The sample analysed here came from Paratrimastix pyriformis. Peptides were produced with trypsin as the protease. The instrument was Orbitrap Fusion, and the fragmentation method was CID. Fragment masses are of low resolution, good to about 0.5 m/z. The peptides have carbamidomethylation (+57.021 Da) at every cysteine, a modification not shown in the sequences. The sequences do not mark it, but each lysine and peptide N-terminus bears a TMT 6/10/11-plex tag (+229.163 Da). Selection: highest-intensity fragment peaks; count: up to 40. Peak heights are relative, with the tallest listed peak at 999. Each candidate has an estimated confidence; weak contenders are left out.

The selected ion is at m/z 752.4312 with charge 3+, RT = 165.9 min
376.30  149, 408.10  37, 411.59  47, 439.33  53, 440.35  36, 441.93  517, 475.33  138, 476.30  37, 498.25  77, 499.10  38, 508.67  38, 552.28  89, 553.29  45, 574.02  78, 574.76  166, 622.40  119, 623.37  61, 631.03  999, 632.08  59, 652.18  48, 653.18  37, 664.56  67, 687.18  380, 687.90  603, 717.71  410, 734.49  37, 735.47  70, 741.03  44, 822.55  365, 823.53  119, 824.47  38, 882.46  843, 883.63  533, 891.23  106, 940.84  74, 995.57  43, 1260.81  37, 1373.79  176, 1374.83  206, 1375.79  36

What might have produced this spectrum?
CYVVAPPMLLPYFVK
Assignment confidence: 0.99
Close rivals: n/a

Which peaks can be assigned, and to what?
b9++	631.03
y5	882.46
y5 13C	883.63
y5++	441.93
y10++	717.71
b10++	687.18
b5	822.55
b10	1373.79
b8++	574.76
y1	376.30
y2	475.33
b5 13C	823.53
y3	622.40
b13++	891.23
y6++	498.25
y3 13C	623.37
b2	553.29
y6	995.57
b9	1260.81
y2 13C	476.30